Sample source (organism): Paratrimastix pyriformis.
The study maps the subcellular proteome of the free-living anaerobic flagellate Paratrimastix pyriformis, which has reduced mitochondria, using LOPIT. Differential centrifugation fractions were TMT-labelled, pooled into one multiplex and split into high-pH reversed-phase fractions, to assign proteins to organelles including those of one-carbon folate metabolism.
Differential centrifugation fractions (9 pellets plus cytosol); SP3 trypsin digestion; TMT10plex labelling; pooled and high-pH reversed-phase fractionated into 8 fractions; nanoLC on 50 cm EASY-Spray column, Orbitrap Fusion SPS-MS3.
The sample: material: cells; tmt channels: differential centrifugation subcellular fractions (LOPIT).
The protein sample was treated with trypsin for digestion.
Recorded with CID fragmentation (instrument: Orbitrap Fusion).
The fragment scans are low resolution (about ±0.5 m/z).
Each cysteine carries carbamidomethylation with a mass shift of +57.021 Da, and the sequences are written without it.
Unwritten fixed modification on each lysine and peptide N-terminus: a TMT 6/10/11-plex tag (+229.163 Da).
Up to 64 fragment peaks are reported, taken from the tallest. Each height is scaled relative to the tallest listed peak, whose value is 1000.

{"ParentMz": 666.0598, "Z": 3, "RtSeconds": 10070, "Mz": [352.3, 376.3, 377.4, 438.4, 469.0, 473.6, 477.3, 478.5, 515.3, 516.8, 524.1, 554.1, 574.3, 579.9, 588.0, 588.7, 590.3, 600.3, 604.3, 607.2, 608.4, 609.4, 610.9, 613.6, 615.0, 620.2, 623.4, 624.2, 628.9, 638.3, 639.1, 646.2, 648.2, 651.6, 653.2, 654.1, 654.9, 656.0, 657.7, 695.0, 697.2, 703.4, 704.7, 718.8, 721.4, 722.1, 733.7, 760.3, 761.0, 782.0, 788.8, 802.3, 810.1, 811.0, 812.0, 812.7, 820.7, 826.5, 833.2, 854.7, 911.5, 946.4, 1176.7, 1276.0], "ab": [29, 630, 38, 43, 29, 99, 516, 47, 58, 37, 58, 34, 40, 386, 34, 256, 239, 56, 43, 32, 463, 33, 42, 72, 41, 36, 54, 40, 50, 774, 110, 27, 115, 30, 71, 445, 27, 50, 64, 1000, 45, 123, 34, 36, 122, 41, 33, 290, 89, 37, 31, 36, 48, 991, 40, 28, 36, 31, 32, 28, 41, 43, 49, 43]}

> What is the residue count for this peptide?
It has 13 residues.

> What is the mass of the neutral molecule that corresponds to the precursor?
It is 1995.158 Da, since (m/z − 1.00728) × 3 gives that value.

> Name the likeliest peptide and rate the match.
FM(+15.99)VPLLTEVLMTK - 99%

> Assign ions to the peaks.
{"b10++": 695.0, "b9++": 638.3, "y1+": 376.3, "y2+": 477.3, "y3+": 608.4, "b8-H2O++": 579.9, "b11++": 760.3, "b8++": 588.7, "y3-H2O+": 590.3, "y4-H2O+ or b4-NH3+": 703.4, "y4+": 721.4, "b6++": 473.6, "b3+": 623.4, "b8+": 1176.7, "y2+ iso1": 478.5, "y5+": 820.7, "y3+ iso1": 609.4}

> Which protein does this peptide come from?
Importin subunit beta-1 (PAPYR_1451, A0ABQ8USY4), residues 322 to 334.